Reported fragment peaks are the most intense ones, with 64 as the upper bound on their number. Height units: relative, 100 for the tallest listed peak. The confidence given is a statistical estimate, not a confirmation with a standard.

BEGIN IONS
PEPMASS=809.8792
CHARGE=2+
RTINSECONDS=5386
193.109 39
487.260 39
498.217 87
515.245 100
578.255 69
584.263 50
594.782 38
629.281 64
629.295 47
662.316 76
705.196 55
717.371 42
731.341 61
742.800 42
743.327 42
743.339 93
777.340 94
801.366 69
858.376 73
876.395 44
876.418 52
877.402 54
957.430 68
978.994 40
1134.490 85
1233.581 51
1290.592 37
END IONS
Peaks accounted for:
515.245	b5
777.340	b7
743.339	y7
498.217	b5-17
1134.490	b11
662.316	b6
801.366	precursor-17^2
957.430	y9
876.418	b8
1233.581	b12
629.295	y6
1290.592	b13
Best candidate: TGENIFDVNSGVGYF
Estimated probability: 0.99
Other possibilities: none close
Formula: C73H103N17O25
Monoisotopic mass: 1617.7311 Da
Mass error: +7.9 ppm
Backbone bonds with an ion: 8 of 14
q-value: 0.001
Neutral mass: 1617.744 Da
Specificity: one end was not made by the enzyme
Stretches of unproven order: T1-I5, S10-G11, Y14-F15

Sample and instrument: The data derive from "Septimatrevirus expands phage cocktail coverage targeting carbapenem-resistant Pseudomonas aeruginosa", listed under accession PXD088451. Protease: trypsin. Measurements were performed with timsTOF HT as the instrument.